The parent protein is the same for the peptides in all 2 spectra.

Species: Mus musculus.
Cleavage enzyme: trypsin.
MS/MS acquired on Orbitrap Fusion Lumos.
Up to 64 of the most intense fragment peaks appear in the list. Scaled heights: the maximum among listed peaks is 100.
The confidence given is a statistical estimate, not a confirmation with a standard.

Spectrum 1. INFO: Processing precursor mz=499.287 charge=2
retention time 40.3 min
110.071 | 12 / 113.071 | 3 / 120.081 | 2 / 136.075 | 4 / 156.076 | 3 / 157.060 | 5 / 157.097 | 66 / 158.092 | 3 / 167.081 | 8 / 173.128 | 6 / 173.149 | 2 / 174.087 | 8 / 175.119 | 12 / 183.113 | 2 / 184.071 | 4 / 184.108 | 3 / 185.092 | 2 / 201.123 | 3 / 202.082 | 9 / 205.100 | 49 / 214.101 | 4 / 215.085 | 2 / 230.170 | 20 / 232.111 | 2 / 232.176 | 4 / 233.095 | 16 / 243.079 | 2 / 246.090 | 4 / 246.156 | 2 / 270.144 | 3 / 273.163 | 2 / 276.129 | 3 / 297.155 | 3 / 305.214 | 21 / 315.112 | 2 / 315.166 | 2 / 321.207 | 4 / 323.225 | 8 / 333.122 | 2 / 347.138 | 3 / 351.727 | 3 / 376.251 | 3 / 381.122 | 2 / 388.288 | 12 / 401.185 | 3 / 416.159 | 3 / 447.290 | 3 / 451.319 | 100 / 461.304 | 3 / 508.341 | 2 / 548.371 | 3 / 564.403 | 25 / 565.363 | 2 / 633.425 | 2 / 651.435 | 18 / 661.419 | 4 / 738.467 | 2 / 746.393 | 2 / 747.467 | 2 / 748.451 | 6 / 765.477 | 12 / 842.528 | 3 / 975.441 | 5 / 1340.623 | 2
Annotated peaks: 451.319 y1 +K(+304.21), 564.403 y2 +L, 651.435 y3 +S, 738.467 y4 +S, 347.138 b4, 633.425 y3-H2O, 416.159 b5-H2O, 232.111 a3, 305.214 cleaved tag
Ranked matches:
* AGMSSLK(+304.21) 95%

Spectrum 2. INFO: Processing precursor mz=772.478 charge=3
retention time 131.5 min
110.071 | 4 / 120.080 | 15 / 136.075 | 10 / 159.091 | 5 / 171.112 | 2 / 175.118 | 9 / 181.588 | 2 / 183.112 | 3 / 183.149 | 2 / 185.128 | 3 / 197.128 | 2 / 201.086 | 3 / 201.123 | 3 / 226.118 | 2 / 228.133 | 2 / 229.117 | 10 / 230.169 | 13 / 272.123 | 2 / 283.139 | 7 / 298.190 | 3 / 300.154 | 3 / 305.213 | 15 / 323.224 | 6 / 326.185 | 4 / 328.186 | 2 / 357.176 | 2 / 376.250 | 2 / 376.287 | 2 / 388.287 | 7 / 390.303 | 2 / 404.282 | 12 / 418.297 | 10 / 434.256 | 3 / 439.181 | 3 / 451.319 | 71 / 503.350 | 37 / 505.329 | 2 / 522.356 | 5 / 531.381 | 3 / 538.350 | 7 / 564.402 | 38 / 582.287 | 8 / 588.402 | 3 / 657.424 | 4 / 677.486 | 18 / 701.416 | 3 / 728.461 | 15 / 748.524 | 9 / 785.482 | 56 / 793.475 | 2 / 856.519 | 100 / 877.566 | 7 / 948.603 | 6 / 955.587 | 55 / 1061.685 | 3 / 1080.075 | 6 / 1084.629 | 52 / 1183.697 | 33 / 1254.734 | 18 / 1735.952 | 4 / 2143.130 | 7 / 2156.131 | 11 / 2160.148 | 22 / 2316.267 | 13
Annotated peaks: 451.319 y1 +K(+304.21), 564.402 y2 +I, 677.486 y3 +L, 748.524 y4 +A, 877.566 y5 +E, 948.603 y6 +A, 1061.685 y7 +L, 404.282 b1 +(+304.21)-V, 503.350 b2 +V, 657.424 b4 +PG, 728.461 b5 +A, 785.482 b6 +G, 856.519 b7 +A, 955.587 b8 +V, 1084.629 b9 +E, 1183.697 b10 +V, 1254.734 b11 +A, 376.287 a1, 171.112 internal AV, 185.128 internal AL, 197.128 internal VP, 201.086 internal AE, 201.123 internal VE-CO, 226.118 internal PGA, 228.133 internal GAV, 229.117 internal VE, 272.123 internal AEA, 283.139 internal PGAG, 300.154 internal AVE, 328.186 internal VEV, 357.176 internal GAVE, 305.213 cleaved tag
Ranked matches:
* (+304.21)-VVPGAGAVEVALAEALIK(+304.21) 99%

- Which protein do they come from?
  T-complex protein 1 subunit zeta (Cct6a, P80317).

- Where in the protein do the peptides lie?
  VVPGAGAVEVALAEALIK (407-424), AGMSSLK (524-530).

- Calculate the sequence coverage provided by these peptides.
  They cover 5% of the protein, 25 of its 531 residues.